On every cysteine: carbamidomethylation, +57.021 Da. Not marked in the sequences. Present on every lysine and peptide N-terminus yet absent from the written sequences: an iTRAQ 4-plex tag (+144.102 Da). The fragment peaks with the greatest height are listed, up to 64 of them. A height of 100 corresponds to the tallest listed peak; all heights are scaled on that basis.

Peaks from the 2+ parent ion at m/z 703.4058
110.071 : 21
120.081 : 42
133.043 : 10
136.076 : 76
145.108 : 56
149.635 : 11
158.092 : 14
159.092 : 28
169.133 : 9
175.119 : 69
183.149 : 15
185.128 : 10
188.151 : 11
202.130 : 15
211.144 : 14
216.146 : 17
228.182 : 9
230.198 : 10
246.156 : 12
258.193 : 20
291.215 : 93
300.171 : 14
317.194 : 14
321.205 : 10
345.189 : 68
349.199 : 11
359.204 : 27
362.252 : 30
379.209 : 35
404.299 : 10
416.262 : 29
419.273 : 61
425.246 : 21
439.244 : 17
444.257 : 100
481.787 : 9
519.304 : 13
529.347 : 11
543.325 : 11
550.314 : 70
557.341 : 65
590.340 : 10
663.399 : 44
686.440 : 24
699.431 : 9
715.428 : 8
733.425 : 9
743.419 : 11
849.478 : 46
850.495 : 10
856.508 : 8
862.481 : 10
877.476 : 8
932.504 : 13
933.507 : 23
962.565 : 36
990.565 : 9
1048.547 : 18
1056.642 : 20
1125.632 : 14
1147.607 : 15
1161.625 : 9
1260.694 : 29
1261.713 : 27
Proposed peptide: AEVLWLMGAK - secure, 99%
Modifications: only the fixed ones
Theoretical neutral mass: 1404.8043 Da
Backbone bonds with an ion: 9 of 9
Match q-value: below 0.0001
Protein's organism: Mus musculus
Observed mass: 1404.797 Da
What each peak is: whole tag at 145.11 | imm W at 159.09 | a1 at 188.15 | b1 at 216.15 | y1 at 291.22 | internal-LW at 300.17 | a2 at 317.19 | b2 at 345.19 | y2 at 362.25 | a3 at 416.26 | y3 at 419.27 | y6++ at 425.25 | b3 at 444.26 | y7++ at 481.79 | a4 at 529.35 | y4 at 550.31 | b4 at 557.34 | y5 at 663.40 | a5 at 715.43 | b5 at 743.42 | y6 at 849.48 | b6 at 856.51 | y7 at 962.57

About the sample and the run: Species sampled: Mus musculus. Cleaved with trypsin. What were the spectra measured on? Q Exactive.